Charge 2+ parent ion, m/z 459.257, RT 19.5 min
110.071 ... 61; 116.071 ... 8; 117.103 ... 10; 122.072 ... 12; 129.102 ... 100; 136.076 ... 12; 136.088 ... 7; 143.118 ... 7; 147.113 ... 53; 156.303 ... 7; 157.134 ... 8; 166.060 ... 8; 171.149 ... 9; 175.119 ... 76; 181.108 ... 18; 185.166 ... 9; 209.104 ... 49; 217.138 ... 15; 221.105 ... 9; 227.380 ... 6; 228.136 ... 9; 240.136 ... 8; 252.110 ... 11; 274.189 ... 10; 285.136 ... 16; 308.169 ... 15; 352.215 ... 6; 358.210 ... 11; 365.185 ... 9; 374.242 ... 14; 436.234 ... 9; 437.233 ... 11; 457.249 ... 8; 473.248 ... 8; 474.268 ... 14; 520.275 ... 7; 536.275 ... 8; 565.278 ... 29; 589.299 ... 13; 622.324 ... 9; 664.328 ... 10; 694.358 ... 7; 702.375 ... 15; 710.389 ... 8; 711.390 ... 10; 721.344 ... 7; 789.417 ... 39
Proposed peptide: KSIDAEVR
Confidence in the match: firm
Modifications: none; Matched intensity: 22%; Bond coverage: 6 of 7; Protein match: Plakophilin-4 (PKP4, Q99569); Location: 625-632; Organism: Homo sapiens; Measured neutral mass: 916.499 Da
Identified fragments:
110.071 ... 61 <unknown>; 116.071 ... 8 <unknown>; 117.103 ... 10 <unknown>; 122.072 ... 12 <unknown>; 129.102 ... 100 <unknown>; 136.076 ... 12 <unknown>; 136.088 ... 7 <unknown>; 143.118 ... 7 <unknown>; 147.113 ... 53 <unknown>; 156.303 ... 7 <unknown>; 157.134 ... 8 <unknown>; 166.060 ... 8 <unknown>; 171.149 ... 9 <unknown>; 175.119 ... 76 <y1>; 181.108 ... 18 <unknown>; 185.166 ... 9 <unknown>; 209.104 ... 49 <unknown>; 217.138 ... 15 <unknown>; 221.105 ... 9 <unknown>; 227.380 ... 6 <unknown>; 228.136 ... 9 <unknown>; 240.136 ... 8 <unknown>; 252.110 ... 11 <unknown>; 274.189 ... 10 <y2>; 285.136 ... 16 <unknown>; 308.169 ... 15 <unknown>; 352.215 ... 6 <unknown>; 358.210 ... 11 <unknown>; 365.185 ... 9 <unknown>; 374.242 ... 14 <unknown>; 436.234 ... 9 <unknown>; 437.233 ... 11 <unknown>; 457.249 ... 8 <y4-NH3>; 473.248 ... 8 <unknown>; 474.268 ... 14 <y4>; 520.275 ... 7 <unknown>; 536.275 ... 8 <unknown>; 565.278 ... 29 <unknown>; 589.299 ... 13 <y5>; 622.324 ... 9 <unknown>; 664.328 ... 10 <unknown>; 694.358 ... 7 <unknown>; 702.375 ... 15 <y6>; 710.389 ... 8 <unknown>; 711.390 ... 10 <unknown>; 721.344 ... 7 <unknown>; 789.417 ... 39 <y7>

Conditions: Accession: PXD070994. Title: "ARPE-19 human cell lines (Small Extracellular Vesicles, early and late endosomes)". Organism of origin: Homo sapiens. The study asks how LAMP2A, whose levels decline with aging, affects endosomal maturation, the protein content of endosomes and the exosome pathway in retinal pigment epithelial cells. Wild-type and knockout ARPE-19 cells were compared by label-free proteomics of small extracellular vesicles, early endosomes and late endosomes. Experimental condition: strain: ARPE-19; material: late endosomes; genotype: wild type. The enzyme used for digestion was trypsin. For these measurements the instrument was Q Exactive HF.